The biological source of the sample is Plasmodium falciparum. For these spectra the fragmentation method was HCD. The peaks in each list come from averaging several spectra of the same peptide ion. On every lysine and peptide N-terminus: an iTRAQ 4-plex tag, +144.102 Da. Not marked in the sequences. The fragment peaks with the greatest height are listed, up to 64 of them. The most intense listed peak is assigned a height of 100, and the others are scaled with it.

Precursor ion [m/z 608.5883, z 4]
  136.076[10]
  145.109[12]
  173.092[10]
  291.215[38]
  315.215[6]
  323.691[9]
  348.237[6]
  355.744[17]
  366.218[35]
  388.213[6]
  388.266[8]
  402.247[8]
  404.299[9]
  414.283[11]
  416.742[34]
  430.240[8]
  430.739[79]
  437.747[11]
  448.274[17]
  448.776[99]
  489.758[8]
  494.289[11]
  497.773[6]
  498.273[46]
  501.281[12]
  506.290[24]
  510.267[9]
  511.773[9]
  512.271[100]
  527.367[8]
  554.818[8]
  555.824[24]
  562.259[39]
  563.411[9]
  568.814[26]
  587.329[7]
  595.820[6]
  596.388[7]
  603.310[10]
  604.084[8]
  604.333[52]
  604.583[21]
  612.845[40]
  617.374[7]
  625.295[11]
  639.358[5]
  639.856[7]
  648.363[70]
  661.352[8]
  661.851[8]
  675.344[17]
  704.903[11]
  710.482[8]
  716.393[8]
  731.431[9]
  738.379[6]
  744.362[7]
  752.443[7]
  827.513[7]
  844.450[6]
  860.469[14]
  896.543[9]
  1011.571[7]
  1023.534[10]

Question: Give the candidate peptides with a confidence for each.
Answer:
1. EKANEYIANVDGEFKK (99%)

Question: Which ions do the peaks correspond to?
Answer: 291.215 y1, 563.411 y2, 710.482 y3, 355.744 y3^2, 896.543 y5, 448.776 y5^2, 1011.571 y6, 506.290 y6^2, 555.824 y7^2, 612.845 y8^2, 648.363 y9^2, 704.903 y10^2, 731.431 b4, 366.218 b4^2, 860.469 b5, 430.739 b5^2, 1023.534 b6, 512.271 b6^2, 568.814 b7^2, 604.333 b8^2, 661.352 b9^2, 497.773 y6-NH3^2, 639.358 y9-H2O^2, 639.856 y9-NH3^2, 595.820 b8-NH3^2, 604.084 p-H2O^4, 587.329 int. KANE, 136.076 Y immonium, 145.109 whole tag, 661.851 b9^2 13C